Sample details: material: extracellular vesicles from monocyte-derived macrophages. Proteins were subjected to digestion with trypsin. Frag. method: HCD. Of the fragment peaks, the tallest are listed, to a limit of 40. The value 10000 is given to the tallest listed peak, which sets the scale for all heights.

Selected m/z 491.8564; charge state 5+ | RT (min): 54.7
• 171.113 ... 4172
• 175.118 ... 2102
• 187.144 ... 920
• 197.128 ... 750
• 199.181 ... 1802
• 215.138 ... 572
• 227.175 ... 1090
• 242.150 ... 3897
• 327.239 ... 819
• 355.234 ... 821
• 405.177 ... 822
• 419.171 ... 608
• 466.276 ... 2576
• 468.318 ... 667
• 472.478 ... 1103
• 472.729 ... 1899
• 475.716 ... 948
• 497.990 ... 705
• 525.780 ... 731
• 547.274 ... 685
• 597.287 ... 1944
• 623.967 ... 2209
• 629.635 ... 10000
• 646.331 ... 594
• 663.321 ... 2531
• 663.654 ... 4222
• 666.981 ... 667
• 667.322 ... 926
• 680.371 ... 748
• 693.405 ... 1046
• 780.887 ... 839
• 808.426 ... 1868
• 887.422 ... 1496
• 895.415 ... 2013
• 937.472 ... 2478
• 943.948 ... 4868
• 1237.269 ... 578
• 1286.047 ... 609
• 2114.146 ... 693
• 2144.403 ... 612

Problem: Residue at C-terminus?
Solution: R, that is, arginine.

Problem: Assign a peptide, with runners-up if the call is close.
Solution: {"LGAILTPNDGRC[Carbamidomethyl]HLEDNLYKR": "99%"}

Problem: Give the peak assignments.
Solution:
171.113 b2
175.118 y1
187.144 int(LT-CO)
197.128 int(LT-H2O)
199.181 int(IL-CO)
215.138 int(LT)
227.175 int(IL)
242.150 b3
327.239 a4
355.234 b4
466.276 y3
468.318 b5
525.780 y8^2+
597.287 y14^3+
629.635 y15^3+
663.321 y16^3+
663.654 y16^3+ isotope
693.405 y5
780.887 y12^2+
808.426 y6
895.415 y14^2+
937.472 y7
943.948 y15^2+

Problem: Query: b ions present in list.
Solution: b2, b3, b4 and b5.

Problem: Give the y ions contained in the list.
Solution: y1, y3, y5, y6, y7, y8, y12, y14, y15 and y16.

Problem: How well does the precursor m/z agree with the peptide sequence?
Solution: The expected m/z is 491.8560, making the error +0.7 ppm.

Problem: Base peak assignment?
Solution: The ion y15^3+ gives the peak at m/z 629.635; it corresponds to the last 15 residues (PNDGRCHLEDNLYKR), charge 3+.